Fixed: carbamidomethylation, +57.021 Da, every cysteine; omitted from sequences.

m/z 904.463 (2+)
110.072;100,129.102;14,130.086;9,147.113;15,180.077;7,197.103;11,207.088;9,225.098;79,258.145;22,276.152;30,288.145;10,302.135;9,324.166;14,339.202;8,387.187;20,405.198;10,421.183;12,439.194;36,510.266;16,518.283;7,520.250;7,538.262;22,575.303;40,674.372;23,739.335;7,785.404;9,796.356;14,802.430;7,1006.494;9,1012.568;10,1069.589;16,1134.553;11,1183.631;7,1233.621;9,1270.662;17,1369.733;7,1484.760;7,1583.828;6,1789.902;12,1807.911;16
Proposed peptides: {"HSVDVSNGPLQVGLEEK": 0.99}
Modified residues: none; Monoisotopic mass: 1806.9112 Da; Matched intensity: 92%; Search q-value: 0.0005; Precursor neutral mass: 1806.911 Da; Order not fixed by the main ion series: H1-S2, P9-L10
Annotation: y1 = 147.113, y3 = 405.198, y4 = 518.283, y5 = 575.303, y6 = 674.372, y7 = 802.430, y9 = 1012.568, y10 = 1069.589, y11 = 1183.631, y12 = 1270.662, y13 = 1369.733, y14 = 1484.760, y15 = 1583.828, b2 = 225.098, b3 = 324.166, b4 = 439.194, b5 = 538.262, b7 = 739.335, b8 = 796.356, b10 = 1006.494, b11 = 1134.553, b12 = 1233.621, y1-H2O = 129.102, y1-NH3 = 130.086, y2-H2O = 258.145, y3-H2O = 387.187, y7-NH3 = 785.404, b2-H2O = 207.088, b4-H2O = 421.183, b5-H2O = 520.250, a2 = 197.103, a5 = 510.266, prec = 1807.911, int. SVD = 302.135, int. PLQ = 339.202, immonium H = 110.072

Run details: Species in the dataset: Spodoptera frugiperda and Trichoplusia ni. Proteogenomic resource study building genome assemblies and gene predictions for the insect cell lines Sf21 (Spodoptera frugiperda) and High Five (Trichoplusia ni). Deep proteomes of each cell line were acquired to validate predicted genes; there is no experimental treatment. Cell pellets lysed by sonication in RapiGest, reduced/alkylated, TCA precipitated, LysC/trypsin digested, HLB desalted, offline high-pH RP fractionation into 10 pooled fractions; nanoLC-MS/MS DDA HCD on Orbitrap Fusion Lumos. Sample conditions: strain: Sf21; material: cells; extract: tryptic peptides, high pH reversed-phase prefractionated; method: MaxQuant Andromeda peak list, HCD FTMS. The peptides come from proteins digested with trypsin. Processing: isotope clusters collapsed and converted to charge 1; other peaks left as measured.